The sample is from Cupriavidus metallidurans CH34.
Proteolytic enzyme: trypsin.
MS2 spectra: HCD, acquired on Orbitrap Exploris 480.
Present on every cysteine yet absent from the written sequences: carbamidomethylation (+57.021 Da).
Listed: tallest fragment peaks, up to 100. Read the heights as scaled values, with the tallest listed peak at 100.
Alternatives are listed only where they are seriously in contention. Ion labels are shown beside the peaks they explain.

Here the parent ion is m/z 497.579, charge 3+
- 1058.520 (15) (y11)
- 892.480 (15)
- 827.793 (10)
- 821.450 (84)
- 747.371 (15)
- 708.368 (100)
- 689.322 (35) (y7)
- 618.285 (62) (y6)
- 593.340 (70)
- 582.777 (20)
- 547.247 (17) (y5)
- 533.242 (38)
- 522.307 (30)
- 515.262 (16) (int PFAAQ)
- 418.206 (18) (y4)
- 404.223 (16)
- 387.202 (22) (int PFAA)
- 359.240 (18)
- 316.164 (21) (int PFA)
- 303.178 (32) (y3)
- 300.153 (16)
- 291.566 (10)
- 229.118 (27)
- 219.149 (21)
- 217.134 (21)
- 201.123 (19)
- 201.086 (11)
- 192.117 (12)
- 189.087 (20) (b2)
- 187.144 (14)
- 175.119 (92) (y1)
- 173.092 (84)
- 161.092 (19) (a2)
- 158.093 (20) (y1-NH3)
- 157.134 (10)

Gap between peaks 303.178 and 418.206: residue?
The gap amounts to 115.028; the matching residue is asparagine (N) with deamidation at residue mass 115.027.

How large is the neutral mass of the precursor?
1489.715 Da, from (m/z − 1.00728) × 3.

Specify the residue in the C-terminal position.
That is arginine (R).

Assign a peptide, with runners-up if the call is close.
STPFAAQVAAEN[Deamidated]AGR
How sure: 0.99

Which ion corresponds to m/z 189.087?
The signal at m/z 189.087 is annotated b2: the first 2 residues (ST), charge 1+.

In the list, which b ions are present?
b2.